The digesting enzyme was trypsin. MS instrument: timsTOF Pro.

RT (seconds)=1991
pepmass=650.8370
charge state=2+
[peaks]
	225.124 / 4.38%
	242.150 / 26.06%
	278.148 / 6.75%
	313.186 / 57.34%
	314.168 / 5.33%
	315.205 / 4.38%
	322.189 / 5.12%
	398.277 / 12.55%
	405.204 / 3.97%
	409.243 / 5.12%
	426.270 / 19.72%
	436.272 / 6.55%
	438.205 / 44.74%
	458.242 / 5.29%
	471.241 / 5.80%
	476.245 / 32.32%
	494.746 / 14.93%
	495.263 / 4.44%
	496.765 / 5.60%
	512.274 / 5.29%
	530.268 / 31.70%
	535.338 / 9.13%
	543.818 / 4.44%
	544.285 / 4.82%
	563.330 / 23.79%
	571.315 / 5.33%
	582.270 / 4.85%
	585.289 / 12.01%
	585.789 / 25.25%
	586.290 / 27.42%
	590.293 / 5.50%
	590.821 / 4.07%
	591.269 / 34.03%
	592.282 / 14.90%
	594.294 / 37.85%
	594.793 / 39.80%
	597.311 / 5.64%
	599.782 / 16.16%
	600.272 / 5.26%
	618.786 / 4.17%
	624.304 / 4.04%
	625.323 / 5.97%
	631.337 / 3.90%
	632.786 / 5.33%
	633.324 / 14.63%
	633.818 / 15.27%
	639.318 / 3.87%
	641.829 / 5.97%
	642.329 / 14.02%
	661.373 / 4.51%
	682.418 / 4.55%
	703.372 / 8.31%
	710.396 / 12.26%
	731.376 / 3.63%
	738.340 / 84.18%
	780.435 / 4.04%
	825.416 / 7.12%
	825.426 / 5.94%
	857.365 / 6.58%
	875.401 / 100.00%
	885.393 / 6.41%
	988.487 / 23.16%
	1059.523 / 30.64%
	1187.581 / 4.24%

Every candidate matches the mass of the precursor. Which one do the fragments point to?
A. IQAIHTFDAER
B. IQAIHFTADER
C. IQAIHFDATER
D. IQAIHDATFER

C, IQAIHFDATER.

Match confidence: high
Peak identities: {"y7": 875.401, "y6": 738.340, "b3": 313.186, "y7^2+": 438.205, "y10^2+ 13C": 594.793, "y10^2+": 594.294, "y5": 591.269, "y4": 476.245, "y9^2+": 530.268, "y9": 1059.523, "b2": 242.150, "b5": 563.330, "y8": 988.487, "b4": 426.270, "y8^2+": 494.746, "precursor-NH3^2+": 642.329, "a4": 398.277, "b6": 710.396, "y10-H2O^2+": 585.289, "a5": 535.338, "precursor-H2O^2+": 641.829, "b7": 825.426, "y4-H2O": 458.242, "int AIH": 322.189, "b4-NH3": 409.243, "b2-NH3": 225.124, "y10": 1187.581, "y3": 405.204}